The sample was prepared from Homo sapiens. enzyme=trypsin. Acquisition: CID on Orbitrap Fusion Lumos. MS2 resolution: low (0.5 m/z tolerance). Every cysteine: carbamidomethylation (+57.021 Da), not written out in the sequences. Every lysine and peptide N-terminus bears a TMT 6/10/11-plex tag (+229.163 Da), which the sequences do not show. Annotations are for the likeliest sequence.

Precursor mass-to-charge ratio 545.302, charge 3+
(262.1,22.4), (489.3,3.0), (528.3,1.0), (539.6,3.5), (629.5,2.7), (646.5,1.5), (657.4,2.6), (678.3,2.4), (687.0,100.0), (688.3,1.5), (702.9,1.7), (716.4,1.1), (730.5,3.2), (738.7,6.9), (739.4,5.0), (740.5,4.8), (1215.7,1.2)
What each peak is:
262.1  y2
489.3  y6 2+
528.3  b3
657.4  b4
629.5  b7 2+
687.0  b8 2+
730.5  b9 2+
539.6  parent-H2O 3+
ID: LNAENEKDSR [0.99]
Mods: only the fixed ones
Molecular formula: C62[13C]8H118N18[15N]2O24
Theoretical neutral mass: 1632.8837 Da
Matched intensity: 84%
Backbone bonds with an ion: 5 of 9
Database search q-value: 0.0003
From protein: Autophagy-related protein 16-1 (ATG16L1, Q676U5)
Location: 205-214
Organism: Homo sapiens
Observed mass: 1632.884 Da
Stretches of unproven order: L1-A3, N5-K7